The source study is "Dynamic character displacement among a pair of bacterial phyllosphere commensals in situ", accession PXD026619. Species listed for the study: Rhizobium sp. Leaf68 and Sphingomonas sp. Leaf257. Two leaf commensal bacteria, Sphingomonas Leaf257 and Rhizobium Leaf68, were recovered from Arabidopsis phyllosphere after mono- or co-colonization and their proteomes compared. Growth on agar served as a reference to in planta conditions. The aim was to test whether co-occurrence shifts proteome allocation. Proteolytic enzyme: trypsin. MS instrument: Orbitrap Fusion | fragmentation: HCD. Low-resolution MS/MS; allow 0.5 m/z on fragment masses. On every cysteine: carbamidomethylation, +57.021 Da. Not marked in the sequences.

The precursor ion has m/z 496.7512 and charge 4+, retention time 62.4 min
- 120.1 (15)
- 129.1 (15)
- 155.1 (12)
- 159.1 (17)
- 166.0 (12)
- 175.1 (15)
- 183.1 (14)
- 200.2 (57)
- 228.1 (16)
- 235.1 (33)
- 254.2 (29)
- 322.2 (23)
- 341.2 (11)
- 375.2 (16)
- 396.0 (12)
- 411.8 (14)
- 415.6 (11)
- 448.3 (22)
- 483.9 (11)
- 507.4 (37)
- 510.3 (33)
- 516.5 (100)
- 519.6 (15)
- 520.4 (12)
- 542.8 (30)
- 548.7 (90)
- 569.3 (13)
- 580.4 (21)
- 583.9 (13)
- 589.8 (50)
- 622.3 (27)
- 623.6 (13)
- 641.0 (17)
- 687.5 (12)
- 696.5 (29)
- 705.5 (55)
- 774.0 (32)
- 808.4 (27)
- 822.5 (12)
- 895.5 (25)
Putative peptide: NLLPHEFTHSWDGKFR
How sure: confident
Mods: none
Intensity explained: 62%
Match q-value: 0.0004
Precursor neutral mass: 1982.976 Da
Stretches of unproven order: N1-L2, F7-H9, G13-K14
Assignments: 516.5 = y12 3+ or y8 2+; 548.7 = y13 3+; 200.2 = a2; 705.5 = y11 2+; 507.4 = y4; 774.0 = y12 2+; 254.2 = y4 2+; 622.3 = y5; 808.4 = y6; 895.5 = y7; 322.2 = y2; 448.3 = y7 2+; 641.0 = y10 2+; 159.1 = imm W; 228.1 = b2; 175.1 = y1; 120.1 = imm F; 822.5 = y13 2+; 341.2 = b3